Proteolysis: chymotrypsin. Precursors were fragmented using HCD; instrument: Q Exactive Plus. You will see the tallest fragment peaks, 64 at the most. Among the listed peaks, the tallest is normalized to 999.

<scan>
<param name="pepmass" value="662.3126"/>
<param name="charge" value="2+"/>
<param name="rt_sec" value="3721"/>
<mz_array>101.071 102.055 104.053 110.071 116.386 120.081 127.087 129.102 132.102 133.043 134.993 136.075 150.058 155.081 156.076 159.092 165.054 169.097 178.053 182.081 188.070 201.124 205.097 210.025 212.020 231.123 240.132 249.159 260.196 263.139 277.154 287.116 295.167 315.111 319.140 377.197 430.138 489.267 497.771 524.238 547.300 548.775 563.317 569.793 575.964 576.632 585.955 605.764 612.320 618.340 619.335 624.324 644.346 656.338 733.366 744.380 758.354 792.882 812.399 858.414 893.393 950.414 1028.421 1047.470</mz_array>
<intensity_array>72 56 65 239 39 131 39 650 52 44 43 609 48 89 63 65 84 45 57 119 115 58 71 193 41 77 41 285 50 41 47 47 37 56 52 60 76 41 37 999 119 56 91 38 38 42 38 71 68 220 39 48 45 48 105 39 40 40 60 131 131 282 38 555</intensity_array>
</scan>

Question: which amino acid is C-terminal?
M = methionine.

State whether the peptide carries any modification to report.
Yes. Reportable: carbamidomethylation on C5.

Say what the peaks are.
  104.05 Imm-M
  127.09 int(PG-CO)
  133.04 Imm-C(cam)
  136.08 Imm-Y
  150.06 y1
  155.08 int(PG)
  249.16 a2
  277.15 b2
  315.11 int(PGC(cam))
  377.20 y3
  430.14 int(PGC(cam)D)
  524.24 y10++
  547.30 y5
  605.76 y11++
  618.34 y6
  733.37 y7
  893.39 y8
  950.41 y9
  1047.47 y10

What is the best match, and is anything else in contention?
* IYPGC(cam)DAGIRAM	99%

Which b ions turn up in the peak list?
b2.

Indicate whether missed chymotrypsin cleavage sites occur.
It has none.

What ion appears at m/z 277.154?
The signal at m/z 277.154 corresponds to b2, namely the first 2 residues (IY), charge 1+.

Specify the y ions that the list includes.
y1, y3, y5, y6, y7, y8, y9, y10 and y11.